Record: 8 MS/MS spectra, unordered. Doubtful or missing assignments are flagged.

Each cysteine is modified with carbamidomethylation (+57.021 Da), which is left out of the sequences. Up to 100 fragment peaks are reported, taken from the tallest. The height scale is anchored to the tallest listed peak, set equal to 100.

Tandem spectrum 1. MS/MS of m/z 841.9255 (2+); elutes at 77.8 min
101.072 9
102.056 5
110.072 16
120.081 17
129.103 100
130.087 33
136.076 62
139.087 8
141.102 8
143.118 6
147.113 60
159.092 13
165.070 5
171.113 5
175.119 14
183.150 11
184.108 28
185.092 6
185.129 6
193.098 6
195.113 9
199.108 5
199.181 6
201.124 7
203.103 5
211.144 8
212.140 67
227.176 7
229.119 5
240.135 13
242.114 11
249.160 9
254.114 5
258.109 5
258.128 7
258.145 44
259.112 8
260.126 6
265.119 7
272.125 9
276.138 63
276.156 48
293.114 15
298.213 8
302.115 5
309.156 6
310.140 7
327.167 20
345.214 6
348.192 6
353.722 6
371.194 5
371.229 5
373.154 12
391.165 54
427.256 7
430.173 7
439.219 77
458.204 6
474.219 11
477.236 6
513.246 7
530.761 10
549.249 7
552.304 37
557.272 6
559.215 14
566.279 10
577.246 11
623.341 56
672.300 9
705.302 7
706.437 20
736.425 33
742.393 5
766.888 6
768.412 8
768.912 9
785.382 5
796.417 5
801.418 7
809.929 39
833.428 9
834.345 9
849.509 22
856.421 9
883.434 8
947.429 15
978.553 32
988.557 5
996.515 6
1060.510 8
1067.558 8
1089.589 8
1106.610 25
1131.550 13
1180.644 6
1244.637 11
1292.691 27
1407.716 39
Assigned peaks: 101.072 -> imm(Q), 102.056 -> imm(E), 129.103 -> y1-H2O, 130.087 -> y1-NH3, 136.076 -> imm(Y), 147.113 -> y1, 159.092 -> imm(W), 185.129 -> internal IA, 199.181 -> internal II-CO, 212.140 -> b2-CH4SO, 227.176 -> internal II, 258.109 -> internal QE, 258.128 -> b2-H2O, 258.145 -> y2-H2O, 259.112 -> b2-NH3, 265.119 -> internal YE-CO, 276.138 -> b2, 276.156 -> y2, 293.114 -> internal YE, 298.213 -> internal IIA, 302.115 -> internal DW, 327.167 -> b3-CH4SO, 348.192 -> internal ALY, 371.194 -> internal QEI, 373.154 -> b3-H2O, 391.165 -> b3, 427.256 -> internal EIIA, 430.173 -> internal DWQ, 439.219 -> y3, 474.219 -> b7(2+), 477.236 -> internal ALYE, 513.246 -> b4-CH4SO, 530.761 -> b8(2+), 549.249 -> a4, 552.304 -> y4, 557.272 -> b9-H2O(2+), 559.215 -> internal DWQE, 566.279 -> b9(2+), 577.246 -> b4, 623.341 -> y5, 705.302 -> b5, 736.425 -> y6, 768.412 -> y12(2+), 768.912 -> y12(2+) iso1, 809.929 -> prec-CH4SO(2+), 834.345 -> b6, 849.509 -> y7, 883.434 -> b7-CH4SO, 947.429 -> b7, 978.553 -> y8, 996.515 -> b8-CH4SO, 1060.510 -> b8, 1067.558 -> b9-CH4SO, 1089.589 -> y9-NH3, 1106.610 -> y9, 1131.550 -> b9, 1180.644 -> b10-CH4SO, 1244.637 -> b10, 1292.691 -> y10
Putative IDs:
1. M(+15.99)KDWQEIIALYEK | almost certain, 99%

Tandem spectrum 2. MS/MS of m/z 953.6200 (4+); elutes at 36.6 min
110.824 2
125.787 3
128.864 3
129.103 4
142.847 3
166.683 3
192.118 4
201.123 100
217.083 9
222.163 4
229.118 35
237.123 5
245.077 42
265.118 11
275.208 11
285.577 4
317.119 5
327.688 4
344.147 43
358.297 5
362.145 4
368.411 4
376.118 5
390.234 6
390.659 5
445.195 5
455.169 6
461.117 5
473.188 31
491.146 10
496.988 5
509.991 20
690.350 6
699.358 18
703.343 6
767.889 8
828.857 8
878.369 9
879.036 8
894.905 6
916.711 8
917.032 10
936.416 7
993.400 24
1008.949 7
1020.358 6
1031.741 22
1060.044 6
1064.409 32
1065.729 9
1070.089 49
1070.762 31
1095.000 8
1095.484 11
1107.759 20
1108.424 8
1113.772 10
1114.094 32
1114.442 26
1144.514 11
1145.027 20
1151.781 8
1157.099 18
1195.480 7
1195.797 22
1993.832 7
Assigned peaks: 129.103 -> y1-H2O, 201.123 -> a2, 217.083 -> internal DE-CO, 229.118 -> b2, 245.077 -> internal DE, 275.208 -> y2, 344.147 -> b3, 376.118 -> internal DEM, 390.234 -> y3, 445.195 -> a4, 461.117 -> internal DDDD, 473.188 -> b4, 491.146 -> internal DEMD, 690.350 -> y12-H2O(2+), 699.358 -> y12(2+), 767.889 -> y13(2+), 878.369 -> y23(3+), 916.711 -> y24(3+), 993.400 -> y26(3+), 1008.949 -> y17(2+), 1031.741 -> y27(3+), 1070.089 -> y28(3+), 1113.772 -> y29(3+), 1144.514 -> y20(2+)
Putative IDs:
1. DLDEMDDDDDDDDVGDHDDDHPGM(+15.99)EVVLHEDKK | highly likely, 90%

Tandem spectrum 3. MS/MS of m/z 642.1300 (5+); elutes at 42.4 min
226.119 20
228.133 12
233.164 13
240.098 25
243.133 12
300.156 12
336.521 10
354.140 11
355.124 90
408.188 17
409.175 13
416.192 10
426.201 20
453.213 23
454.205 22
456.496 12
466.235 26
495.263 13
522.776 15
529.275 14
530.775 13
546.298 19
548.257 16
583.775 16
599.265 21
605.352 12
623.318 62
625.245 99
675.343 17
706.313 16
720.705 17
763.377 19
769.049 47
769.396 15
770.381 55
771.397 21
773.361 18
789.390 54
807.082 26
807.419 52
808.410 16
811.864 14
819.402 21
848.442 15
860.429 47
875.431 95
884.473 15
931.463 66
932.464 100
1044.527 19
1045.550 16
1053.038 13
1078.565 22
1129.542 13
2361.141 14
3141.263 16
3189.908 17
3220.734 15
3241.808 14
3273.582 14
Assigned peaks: 240.098 -> b2-NH3, 243.133 -> internal LE, 300.156 -> internal DIA, 354.140 -> b3-H2O, 355.124 -> b3-NH3, 453.213 -> b4-H2O, 466.235 -> y8(2+), 522.776 -> y9(2+), 529.275 -> y4-NH3, 546.298 -> y4, 623.318 -> b6-H2O, 675.343 -> y5, 769.049 -> y20(3+), 770.381 -> b7-H2O, 789.390 -> y6, 860.429 -> y7, 875.431 -> y15(2+), 931.463 -> y8, 932.464 -> y8 iso1, 1044.527 -> y9, 1053.038 -> y18(2+)
Putative IDs:
1. QQDVLGFLEANKIGFEEKDIAANEENRK at M+1 | highly likely, 90%

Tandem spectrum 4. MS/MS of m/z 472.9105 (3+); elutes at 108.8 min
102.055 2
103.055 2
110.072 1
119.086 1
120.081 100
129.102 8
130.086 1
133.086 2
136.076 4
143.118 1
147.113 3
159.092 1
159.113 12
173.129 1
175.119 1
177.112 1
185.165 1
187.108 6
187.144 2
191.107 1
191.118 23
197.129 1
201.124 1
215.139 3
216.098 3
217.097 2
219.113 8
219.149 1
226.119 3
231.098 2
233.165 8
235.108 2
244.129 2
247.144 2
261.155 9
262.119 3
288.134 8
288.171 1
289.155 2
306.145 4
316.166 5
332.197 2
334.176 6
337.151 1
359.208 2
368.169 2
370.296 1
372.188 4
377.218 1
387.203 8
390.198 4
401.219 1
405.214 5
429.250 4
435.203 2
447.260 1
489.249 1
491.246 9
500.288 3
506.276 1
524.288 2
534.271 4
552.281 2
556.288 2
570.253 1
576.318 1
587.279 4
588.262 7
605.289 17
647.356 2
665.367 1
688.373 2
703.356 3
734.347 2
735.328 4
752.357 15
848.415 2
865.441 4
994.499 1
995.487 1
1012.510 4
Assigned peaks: 102.055 -> imm(E), 120.081 -> imm(F), 129.102 -> y1-H2O, 130.086 -> y1-NH3, 147.113 -> y1, 159.113 -> internal SV-CO, 187.108 -> internal SV, 191.118 -> a2, 216.098 -> internal NT, 217.097 -> internal FS-H2O, 219.113 -> b2, 219.149 -> internal VF-CO, 231.098 -> internal TE, 235.108 -> internal FS, 244.129 -> y2-NH3, 247.144 -> internal VF, 261.155 -> y2, 262.119 -> internal FN, 288.134 -> b3-H2O, 306.145 -> b3, 316.166 -> internal FSV-H2O, 334.176 -> internal FSV, 368.169 -> y6-NH3(2+), 372.188 -> y3-H2O, 377.218 -> a4, 387.203 -> b4-H2O, 390.198 -> y3, 405.214 -> b4, 447.260 -> internal SVFL, 491.246 -> y4, 524.288 -> a5, 534.271 -> b5-H2O, 552.281 -> b5, 556.288 -> y9(2+), 587.279 -> y5-H2O, 588.262 -> y5-NH3, 605.289 -> y5, 647.356 -> b6-H2O, 665.367 -> b6, 734.347 -> y6-H2O, 735.328 -> y6-NH3, 752.357 -> y6, 848.415 -> y7-NH3, 865.441 -> y7, 994.499 -> y8-H2O, 995.487 -> y8-NH3, 1012.510 -> y8
Putative IDs:
1. AFSVFLFNTENK | almost certain, 99%

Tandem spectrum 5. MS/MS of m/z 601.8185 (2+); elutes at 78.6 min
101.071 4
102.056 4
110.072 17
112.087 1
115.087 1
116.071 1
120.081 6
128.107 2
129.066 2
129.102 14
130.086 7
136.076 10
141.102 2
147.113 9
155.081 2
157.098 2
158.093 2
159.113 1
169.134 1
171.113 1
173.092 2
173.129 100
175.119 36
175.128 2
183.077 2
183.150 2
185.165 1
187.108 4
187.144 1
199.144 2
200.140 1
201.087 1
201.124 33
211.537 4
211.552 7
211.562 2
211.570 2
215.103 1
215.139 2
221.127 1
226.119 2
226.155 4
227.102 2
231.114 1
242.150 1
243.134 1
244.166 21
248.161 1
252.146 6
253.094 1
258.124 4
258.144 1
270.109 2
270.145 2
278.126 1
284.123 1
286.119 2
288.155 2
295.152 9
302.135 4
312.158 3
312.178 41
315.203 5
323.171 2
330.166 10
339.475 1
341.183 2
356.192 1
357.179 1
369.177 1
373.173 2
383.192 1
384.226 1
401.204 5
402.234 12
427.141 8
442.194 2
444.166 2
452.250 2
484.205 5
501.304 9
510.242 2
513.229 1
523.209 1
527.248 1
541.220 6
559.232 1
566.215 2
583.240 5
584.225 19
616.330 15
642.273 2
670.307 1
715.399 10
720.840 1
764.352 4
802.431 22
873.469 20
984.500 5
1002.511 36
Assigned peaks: 102.056 -> imm(E), 129.102 -> y1-H2O, 130.086 -> y1-NH3, 147.113 -> y1, 159.113 -> internal SV-CO, 173.092 -> internal EA-CO, 173.129 -> a2, 183.077 -> internal EA-H2O, 187.108 -> internal SV, 201.087 -> internal EA, 201.124 -> b2, 215.103 -> internal VD, 215.139 -> internal IE-CO, 226.155 -> y2-H2O, 243.134 -> internal IE, 244.166 -> y2, 258.144 -> internal ASV, 284.123 -> internal SVD-H2O, 302.135 -> internal SVD, 312.158 -> b3-H2O, 315.203 -> y3, 330.166 -> b3, 373.173 -> internal ASVD, 383.192 -> b4-H2O, 384.226 -> y4-H2O, 401.204 -> b4, 402.234 -> y4, 501.304 -> y5, 616.330 -> y6, 715.399 -> y7, 802.431 -> y8, 873.469 -> y9, 984.500 -> y10-H2O, 1002.511 -> y10
Putative IDs:
1. SIEASVDVSAPK | more likely than not, 70%
2. SIQ(+0.98)ASVDVSAPK | less likely, 20%
Another sequence also explains some of the peaks.

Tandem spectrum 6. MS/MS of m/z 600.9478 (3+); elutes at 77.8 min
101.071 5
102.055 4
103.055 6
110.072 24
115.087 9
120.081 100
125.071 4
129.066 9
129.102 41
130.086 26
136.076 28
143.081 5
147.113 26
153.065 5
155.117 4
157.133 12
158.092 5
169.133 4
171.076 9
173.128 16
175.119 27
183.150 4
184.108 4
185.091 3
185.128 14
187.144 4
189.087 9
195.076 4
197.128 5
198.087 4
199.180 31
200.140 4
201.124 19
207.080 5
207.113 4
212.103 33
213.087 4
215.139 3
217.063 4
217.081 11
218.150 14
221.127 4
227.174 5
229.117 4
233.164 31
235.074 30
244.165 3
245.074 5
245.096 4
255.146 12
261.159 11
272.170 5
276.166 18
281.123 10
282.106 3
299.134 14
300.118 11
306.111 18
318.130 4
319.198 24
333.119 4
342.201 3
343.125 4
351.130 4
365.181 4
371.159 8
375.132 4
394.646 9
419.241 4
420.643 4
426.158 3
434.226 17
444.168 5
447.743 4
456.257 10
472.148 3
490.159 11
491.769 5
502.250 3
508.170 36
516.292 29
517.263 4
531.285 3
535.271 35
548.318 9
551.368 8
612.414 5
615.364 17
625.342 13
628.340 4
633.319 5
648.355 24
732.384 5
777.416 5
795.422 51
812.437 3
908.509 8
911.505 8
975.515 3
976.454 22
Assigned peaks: 120.081 -> imm(F), 129.102 -> y1-H2O, 130.086 -> y1-NH3, 147.113 -> y1, 171.076 -> b2-CH4SO, 200.140 -> y2-H2O, 201.124 -> y2-NH3, 207.080 -> a2, 217.063 -> b2-H2O, 218.150 -> y2, 235.074 -> b2, 281.123 -> internal PNS-H2O, 282.106 -> internal SDP-H2O, 299.134 -> internal PNS, 300.118 -> internal SDP, 306.111 -> b3, 318.130 -> internal TDT, 319.198 -> y3, 371.159 -> internal ASDP, 375.132 -> b4-H2O, 434.226 -> y4, 490.159 -> b5-H2O, 508.170 -> b5, 517.263 -> y5-H2O, 535.271 -> y5, 648.355 -> y6, 777.416 -> y7-H2O, 795.422 -> y7, 908.509 -> y8
Putative IDs:
1. M(+15.99)SASDPNSSIFLTDTAK | almost certain, 99%

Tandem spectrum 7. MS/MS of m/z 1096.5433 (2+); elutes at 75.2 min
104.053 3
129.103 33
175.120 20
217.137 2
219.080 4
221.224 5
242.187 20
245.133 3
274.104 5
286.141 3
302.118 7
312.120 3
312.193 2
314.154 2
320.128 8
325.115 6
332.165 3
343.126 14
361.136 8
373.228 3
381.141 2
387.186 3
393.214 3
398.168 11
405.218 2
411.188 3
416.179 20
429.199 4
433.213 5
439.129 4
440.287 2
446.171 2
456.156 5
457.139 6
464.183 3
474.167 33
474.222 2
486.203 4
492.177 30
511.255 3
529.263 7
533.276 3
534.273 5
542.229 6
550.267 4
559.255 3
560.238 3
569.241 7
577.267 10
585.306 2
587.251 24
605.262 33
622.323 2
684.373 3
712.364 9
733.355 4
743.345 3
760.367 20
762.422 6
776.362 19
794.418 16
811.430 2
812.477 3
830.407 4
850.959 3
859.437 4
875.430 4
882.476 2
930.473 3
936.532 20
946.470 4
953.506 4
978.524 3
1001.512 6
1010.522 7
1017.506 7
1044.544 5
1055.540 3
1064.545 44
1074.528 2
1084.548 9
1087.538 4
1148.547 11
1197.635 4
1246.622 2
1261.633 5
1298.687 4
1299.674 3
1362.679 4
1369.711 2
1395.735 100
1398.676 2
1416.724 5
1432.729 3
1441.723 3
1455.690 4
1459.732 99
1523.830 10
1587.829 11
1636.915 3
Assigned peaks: 104.053 -> imm(M), 175.120 -> y1, 217.137 -> internal ML-CO, 219.080 -> internal SM, 242.187 -> internal LK, 245.133 -> internal ML, 274.104 -> b3, 302.118 -> internal TSM-H2O, 312.193 -> internal PTL, 314.154 -> internal SML-H2O, 320.128 -> internal TSM, 332.165 -> internal SML, 343.126 -> b4-H2O, 361.136 -> b4, 373.228 -> internal MLK, 433.213 -> internal TSML, 440.287 -> internal LKPT, 464.183 -> a5, 474.167 -> b5-H2O, 492.177 -> b5, 550.267 -> y4, 577.267 -> a6, 585.306 -> internal PTLMAA, 587.251 -> b6-H2O, 605.262 -> b6, 712.364 -> y6-CH4SO, 733.355 -> b7, 762.422 -> y14-CH4SO(2+), 776.362 -> y6, 794.418 -> y14(2+), 811.430 -> y7-CH4SO, 830.407 -> b8, 850.959 -> y15(2+), 875.430 -> y7, 882.476 -> y8-CH4SO, 946.470 -> y8, 953.506 -> y9-CH4SO, 978.524 -> y18-CH4SO(2+), 1001.512 -> y18-H2O(2+), 1010.522 -> y18(2+), 1017.506 -> y9, 1044.544 -> b10, 1064.545 -> prec-CH4SO(2+), 1084.548 -> y10-CH4SO, 1087.538 -> prec-H2O(2+), 1148.547 -> y10, 1197.635 -> y11-CH4SO, 1246.622 -> b12, 1261.633 -> y11, 1298.687 -> y12-CH4SO, 1362.679 -> y12, 1395.735 -> y13-CH4SO, 1416.724 -> b14, 1441.723 -> y13-H2O, 1459.732 -> y13, 1523.830 -> y14-CH4SO, 1587.829 -> y14, 1636.915 -> y15-CH4SO
Putative IDs:
1. GDTSMLKPTLMAAVPEIM(+15.99)DR | highly likely, 85%
2. GDTSMLKPTLM(+15.99)AAVPEIMDR | less likely, 15%
Same sequence; the site is what is uncertain.

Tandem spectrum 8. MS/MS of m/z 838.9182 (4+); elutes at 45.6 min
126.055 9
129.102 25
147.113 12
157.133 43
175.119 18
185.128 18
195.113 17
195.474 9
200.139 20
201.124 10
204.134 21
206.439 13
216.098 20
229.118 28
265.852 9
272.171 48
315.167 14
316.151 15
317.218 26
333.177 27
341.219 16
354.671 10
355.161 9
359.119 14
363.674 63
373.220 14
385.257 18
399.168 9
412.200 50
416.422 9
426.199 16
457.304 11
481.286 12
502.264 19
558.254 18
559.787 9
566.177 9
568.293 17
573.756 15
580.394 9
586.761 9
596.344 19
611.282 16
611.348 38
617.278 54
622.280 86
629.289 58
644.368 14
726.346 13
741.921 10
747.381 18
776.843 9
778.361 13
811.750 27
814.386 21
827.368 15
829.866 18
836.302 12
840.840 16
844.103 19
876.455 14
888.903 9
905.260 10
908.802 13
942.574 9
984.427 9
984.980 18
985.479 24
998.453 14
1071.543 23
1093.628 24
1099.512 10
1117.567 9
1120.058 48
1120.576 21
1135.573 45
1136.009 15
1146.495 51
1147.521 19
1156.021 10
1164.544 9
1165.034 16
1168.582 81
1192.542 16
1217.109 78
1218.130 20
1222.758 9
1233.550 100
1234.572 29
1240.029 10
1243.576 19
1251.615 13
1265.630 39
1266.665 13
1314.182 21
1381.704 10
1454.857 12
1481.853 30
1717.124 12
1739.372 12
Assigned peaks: 175.119 -> y1, 272.171 -> y2, 359.119 -> internal NDE, 373.220 -> y3, 502.264 -> y4, 558.254 -> b6, 573.756 -> y11(2+), 611.282 -> b7-H2O, 617.278 -> y5, 622.280 -> y12(2+), 629.289 -> b7, 726.346 -> b8, 811.750 -> y24(3+), 844.103 -> y25(3+), 876.455 -> y26(3+), 908.802 -> y27(3+), 1071.543 -> y21(2+), 1120.058 -> y22(2+), 1146.495 -> y11, 1168.582 -> y23(2+), 1217.109 -> y24(2+), 1243.576 -> y12, 1265.630 -> y25(2+), 1314.182 -> y26(2+)
Putative IDs:
1. PSASSQAPPPPPPPSRPGPPPLPPSSSGNDETPR | highly likely, 90%

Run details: The sample under study is from Homo sapiens. Protease used: trypsin. Peptide fragmentation: HCD.